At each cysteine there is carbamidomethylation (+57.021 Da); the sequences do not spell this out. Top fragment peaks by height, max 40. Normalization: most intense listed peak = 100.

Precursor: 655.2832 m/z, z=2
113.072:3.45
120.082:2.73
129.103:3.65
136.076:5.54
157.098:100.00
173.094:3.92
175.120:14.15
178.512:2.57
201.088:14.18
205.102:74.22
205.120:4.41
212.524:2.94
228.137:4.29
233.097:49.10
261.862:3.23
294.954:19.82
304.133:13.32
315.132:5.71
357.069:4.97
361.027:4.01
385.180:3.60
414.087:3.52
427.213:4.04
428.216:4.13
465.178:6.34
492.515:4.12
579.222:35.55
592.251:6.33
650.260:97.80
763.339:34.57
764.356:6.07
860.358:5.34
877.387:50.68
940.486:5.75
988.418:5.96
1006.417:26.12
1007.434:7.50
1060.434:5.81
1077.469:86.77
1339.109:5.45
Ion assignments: int. AE-CO = 173.094 | y1 = 175.120 | int. AE = 201.088 | a2 = 205.102 | int. NL = 228.137 | b2 = 233.097 | b3 = 304.133 | int. AEN = 315.132 | int. AENL = 428.216 | y4 = 579.222 | y5 = 650.260 | y6 = 763.339 | y7-NH3 = 860.358 | y7 = 877.387 | y8-H2O = 988.418 | y9-NH3 = 1060.434 | y9 = 1077.469
Best candidate: TMAENLAN(deam)CER
Est. probability: 0.99
Alternative assignments: none
Molecular formula: C50H84N16O21S2 | Calculated mass: 1308.5438 Da | Error: +6.1 ppm | Bonds covered: 7 of 10 | Precursor neutral mass: 1308.552 Da

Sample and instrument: Species: Homo sapiens. Fragmentation: HCD.